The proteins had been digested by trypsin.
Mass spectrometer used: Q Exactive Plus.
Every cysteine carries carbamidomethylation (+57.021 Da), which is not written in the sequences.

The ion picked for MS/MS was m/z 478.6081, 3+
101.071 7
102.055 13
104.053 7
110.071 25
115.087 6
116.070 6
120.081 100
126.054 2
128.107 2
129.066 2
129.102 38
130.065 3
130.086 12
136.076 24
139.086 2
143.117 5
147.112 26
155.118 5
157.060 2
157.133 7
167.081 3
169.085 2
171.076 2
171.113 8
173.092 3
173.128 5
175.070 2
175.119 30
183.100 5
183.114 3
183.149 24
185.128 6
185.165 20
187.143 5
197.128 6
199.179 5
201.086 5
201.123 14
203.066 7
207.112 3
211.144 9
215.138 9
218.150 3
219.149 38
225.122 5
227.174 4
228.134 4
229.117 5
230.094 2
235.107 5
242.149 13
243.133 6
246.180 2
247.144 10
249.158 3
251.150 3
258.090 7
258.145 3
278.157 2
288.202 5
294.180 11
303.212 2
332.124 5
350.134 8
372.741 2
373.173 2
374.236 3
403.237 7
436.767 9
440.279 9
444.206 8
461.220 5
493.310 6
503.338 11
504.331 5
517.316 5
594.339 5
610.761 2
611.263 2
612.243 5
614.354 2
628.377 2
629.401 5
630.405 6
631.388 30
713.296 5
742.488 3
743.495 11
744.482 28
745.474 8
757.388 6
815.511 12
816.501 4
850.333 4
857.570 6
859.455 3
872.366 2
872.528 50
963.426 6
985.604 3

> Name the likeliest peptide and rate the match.
#1 VFSDIGAIQSLKR: 0.99

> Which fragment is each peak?
120.08 = immonium F, 872.53 = y8, 219.15 = a2, 631.39 = y5, 175.12 = y1, 744.48 = y6, 242.15 = IGA internal, 815.51 = y7, 503.34 = y4, 247.14 = b2, 436.77 = y8 2+, 350.13 = FSD internal, 101.07 = immonium Q, 493.31 = y9 2+, 594.34 = y11 2+, 332.12 = FSD-H2O internal, 985.60 = y9, 614.35 = y5-NH3, 303.21 = y2, 373.17 = SDIG internal, 372.74 = y6 2+

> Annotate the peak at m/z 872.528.
The ion y8 gives the peak at m/z 872.528; it corresponds to the last 8 residues (GAIQSLKR), charge 1+.

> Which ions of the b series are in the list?
b2.

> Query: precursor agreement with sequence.
The calculated value is m/z 478.6085, and the resulting error is -0.9 ppm.